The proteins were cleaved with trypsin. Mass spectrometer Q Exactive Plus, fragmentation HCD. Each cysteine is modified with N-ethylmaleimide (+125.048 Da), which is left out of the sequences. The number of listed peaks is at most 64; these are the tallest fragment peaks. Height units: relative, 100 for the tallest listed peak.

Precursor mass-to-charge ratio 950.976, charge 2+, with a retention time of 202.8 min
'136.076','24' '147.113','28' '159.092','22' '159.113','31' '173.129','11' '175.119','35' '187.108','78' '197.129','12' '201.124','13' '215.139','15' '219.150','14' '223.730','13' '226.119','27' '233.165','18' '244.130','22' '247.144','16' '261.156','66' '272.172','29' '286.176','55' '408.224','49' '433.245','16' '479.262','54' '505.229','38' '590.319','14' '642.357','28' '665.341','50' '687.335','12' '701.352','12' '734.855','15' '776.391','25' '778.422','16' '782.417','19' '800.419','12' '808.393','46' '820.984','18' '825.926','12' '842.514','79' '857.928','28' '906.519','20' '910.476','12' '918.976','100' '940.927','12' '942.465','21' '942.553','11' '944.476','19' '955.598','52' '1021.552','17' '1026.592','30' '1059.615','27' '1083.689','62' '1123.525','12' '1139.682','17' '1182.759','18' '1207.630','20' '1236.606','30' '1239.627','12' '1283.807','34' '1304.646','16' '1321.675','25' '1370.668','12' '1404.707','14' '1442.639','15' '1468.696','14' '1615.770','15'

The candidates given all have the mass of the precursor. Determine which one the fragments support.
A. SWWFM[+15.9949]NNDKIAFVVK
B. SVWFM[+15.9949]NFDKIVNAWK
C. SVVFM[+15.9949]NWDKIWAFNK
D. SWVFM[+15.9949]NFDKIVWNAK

It's C: SVVFM[+15.9949]NWDKIWAFNK. b and y ions matched to peaks: 1 for A, 3 for B, 20 for C and 1 for D.

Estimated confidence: high, 99%
Matched peaks:
y1+	147.11
imm. W	159.09
a2+	159.11
b2+	187.11
internal-VF-CO	219.15
y2-NH3+	244.13
internal-VF	247.14
y2+	261.16
b3+	286.18
y3+	408.22
b4+	433.25
y4+	479.26
y5+	665.34
y11++	734.86
y12-CH4SO++	776.39
y6+	778.42
y12++	808.39
y13-CH4SO++	825.93
y13++	857.93
y7+	906.52
precursor-CH4SO++	918.98
precursor-NH3++	942.47
y8+	1021.55
b9+	1123.53
y9+	1207.63
b10+	1236.61
y10-NH3+	1304.65
y10+	1321.68
y11-CH4SO+	1404.71
y11+	1468.70
y12+	1615.77
Likely also present: FLEDITVKLPVGTSIIR [z=2] - y1+ 175.12, b4+ 505.23, y8+ 842.51, y9+ 955.60, b9+ 1059.62, y10+ 1083.69, y11+ 1182.76, y12+ 1283.81